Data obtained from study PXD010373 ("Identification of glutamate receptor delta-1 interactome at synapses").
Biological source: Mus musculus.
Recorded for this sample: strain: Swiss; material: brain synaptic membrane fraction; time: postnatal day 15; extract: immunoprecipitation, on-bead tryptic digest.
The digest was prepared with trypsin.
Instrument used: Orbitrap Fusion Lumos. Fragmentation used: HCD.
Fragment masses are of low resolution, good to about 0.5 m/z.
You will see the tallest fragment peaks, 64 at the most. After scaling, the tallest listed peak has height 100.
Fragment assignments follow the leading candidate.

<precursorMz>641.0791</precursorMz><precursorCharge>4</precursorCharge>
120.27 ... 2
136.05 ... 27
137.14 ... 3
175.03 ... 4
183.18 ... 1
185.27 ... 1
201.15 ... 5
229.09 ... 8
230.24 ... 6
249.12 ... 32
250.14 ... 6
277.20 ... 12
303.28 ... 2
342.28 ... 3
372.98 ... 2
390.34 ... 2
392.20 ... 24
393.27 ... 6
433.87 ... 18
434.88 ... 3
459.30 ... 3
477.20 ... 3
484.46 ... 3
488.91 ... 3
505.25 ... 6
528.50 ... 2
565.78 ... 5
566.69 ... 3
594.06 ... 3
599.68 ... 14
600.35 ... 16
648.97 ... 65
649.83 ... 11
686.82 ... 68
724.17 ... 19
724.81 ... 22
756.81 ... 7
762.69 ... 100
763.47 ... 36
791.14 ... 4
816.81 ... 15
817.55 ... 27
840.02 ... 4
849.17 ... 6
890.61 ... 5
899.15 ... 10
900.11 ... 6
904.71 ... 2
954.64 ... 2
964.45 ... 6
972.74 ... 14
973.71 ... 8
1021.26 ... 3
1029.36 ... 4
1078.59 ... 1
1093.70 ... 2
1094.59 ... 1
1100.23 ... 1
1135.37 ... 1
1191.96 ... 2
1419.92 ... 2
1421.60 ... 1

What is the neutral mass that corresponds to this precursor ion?
2560.287 Da, from (m/z − 1.00728) × 4.

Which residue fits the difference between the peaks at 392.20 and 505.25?
The peaks are 113.05 apart, matching leucine or isoleucine (L/I) with residue mass 113.08.

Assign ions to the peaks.
175.03 → y1 +R
459.30 → y3 +QR
899.15 → y14^2
599.68 → y14^3
972.74 → y15^2 +F
648.97 → y15^3
1029.36 → y16^2 +L
686.82 → y16^3
724.17 → y17^3 +L
762.69 → y18^3 +D
816.81 → y19^3 +Y
277.20 → b2 +LY
392.20 → b3 +D
505.25 → b4 +L
791.14 → b13^2
964.45 → y7-NH3
600.35 → b5-H2O
249.12 → a2
477.20 → a4
433.87 → y6^2 or b7^2
136.05 → imm Y
393.27 → b3 iso1

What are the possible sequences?
LYDLLFTNSPFLRDFMEQRR
Estimated confidence: 99%
Could also be: none close